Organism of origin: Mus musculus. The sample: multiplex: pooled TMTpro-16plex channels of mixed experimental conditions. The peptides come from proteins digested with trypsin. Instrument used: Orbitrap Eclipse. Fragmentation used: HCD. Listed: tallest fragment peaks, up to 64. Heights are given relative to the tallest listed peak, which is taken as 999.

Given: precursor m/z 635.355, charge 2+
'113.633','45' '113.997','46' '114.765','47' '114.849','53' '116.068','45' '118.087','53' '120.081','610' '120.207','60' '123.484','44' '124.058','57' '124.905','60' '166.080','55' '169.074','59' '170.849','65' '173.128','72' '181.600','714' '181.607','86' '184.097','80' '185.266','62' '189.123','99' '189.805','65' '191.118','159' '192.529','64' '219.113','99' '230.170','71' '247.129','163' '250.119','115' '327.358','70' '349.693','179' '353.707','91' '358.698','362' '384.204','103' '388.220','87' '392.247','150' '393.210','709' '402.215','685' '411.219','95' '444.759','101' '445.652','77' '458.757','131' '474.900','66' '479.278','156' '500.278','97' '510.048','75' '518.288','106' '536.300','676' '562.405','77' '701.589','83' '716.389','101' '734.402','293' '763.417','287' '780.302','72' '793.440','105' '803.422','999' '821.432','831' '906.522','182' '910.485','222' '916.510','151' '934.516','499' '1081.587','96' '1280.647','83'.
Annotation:
118.087	y(1)
120.081	imm(F)
189.123	y(2)
191.118	internal FA-CO
219.113	internal FA
392.247	b(1)
479.278	b(2)
518.288	b(3)-H2O
536.300	b(3)
716.389	b(5)-H2O
734.402	b(5)
793.440	a(6)
803.422	b(6)-H2O
821.432	b(6)
906.522	a(7)
916.510	b(7)-H2O
934.516	b(7)
1081.587	b(8)
Putative IDs:
  [+304.2071]-SSGPTSLFAV	99%
Modified residues: a TMTpro tag on the N-terminus | Monoisotopic mass: 1268.6937 Da | Explained intensity: 48% | Bond coverage: 8 of 9 | Protein's organism: Mus musculus | Residues whose order the peaks leave open: P4-T5